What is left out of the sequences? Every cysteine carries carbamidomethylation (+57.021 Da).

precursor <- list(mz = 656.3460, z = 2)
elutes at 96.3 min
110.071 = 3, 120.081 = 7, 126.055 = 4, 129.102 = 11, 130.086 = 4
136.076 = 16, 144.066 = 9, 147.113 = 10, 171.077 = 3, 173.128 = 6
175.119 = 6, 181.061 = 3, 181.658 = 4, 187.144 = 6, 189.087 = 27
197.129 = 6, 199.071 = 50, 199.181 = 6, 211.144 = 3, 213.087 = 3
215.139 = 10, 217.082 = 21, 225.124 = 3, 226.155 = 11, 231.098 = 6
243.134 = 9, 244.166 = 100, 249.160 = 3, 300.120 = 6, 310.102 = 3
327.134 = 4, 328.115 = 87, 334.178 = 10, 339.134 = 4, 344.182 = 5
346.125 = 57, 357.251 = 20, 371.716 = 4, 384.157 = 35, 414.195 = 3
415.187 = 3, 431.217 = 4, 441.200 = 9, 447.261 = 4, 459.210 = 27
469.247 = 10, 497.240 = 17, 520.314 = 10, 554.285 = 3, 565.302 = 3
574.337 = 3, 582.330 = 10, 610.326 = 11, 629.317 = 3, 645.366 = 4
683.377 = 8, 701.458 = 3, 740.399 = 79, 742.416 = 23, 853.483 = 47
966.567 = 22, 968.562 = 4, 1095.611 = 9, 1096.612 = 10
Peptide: DTELLGYYLPK (0.99)
Modifications: none
Matched intensity: 82%
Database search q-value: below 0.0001
Taxon: Mycobacterium tuberculosis
Neutral mass: 1310.677 Da
Ion assignments: 147.11: y1 | 244.17: y2 | 357.25: y3 | 520.31: y4 | 683.38: y5 | 740.40: y6 | 853.48: y7 | 966.57: y8 | 1095.61: y9 | 217.08: b2 | 346.13: b3 | 459.21: b4 | 629.32: b6 | 129.10: y1-18 | 130.09: y1-17 | 226.16: y2-18 | 199.07: b2-18 | 328.12: b3-18 | 441.20: b4-18 | 554.29: b5-18 | 189.09: a2 | 431.22: a4 | 211.14: int LP | 213.09: int TE-18 | 215.14: int EL-28 | 225.12: int EL-18 | 231.10: int TE | 243.13: int EL | 327.13: int YY | 334.18: int LGY | 344.18: int TEL | 384.16: int GYY | 447.26: int LLGY | 497.24: int LGYY | 136.08: Y immonium | 1096.61: y9 13C

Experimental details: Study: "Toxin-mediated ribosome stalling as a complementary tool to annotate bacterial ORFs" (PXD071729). Sample: Mycobacterium tuberculosis H37Rv. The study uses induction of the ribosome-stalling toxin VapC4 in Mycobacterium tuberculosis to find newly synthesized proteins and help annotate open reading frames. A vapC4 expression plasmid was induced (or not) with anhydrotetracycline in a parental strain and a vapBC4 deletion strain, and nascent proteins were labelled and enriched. Proteins were subjected to digestion with trypsin. Spectra were acquired on Orbitrap Eclipse.